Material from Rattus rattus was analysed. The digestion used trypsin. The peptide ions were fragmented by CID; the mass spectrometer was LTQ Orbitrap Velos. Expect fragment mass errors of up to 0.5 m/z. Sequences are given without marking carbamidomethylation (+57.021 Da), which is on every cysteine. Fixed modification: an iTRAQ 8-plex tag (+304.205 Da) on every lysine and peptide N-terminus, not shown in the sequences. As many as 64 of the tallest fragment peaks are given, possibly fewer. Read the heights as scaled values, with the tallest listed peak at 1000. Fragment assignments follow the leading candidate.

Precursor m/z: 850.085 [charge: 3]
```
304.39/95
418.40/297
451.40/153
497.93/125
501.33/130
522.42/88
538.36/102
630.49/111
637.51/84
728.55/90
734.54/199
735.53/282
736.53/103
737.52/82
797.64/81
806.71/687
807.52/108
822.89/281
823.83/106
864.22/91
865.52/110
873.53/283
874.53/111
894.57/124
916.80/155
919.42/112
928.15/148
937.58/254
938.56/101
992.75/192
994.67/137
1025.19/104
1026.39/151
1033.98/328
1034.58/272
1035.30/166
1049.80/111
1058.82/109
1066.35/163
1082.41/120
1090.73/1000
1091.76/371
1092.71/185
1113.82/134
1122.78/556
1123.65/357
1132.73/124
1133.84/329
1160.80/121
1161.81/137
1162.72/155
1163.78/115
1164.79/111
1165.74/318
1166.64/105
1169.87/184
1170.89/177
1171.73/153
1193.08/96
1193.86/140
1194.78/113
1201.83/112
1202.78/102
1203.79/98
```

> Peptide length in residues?
Residue count: 15.

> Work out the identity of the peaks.
y1+ 451.40
y2++ 304.39
y3+ 736.53
y4+ 865.52
y5+ 994.67
y5++ 497.93
y6+ 1123.65
y10++ 806.71
y11++ 864.22
y12++ 928.15
y13++ 992.75
y14++ 1066.35
b1+ 418.40
b5+ 937.58
b14++ 1049.80
b5+ iso1 938.56

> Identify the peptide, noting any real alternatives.
LM(+15.99)EQDTCNLEEEERK, high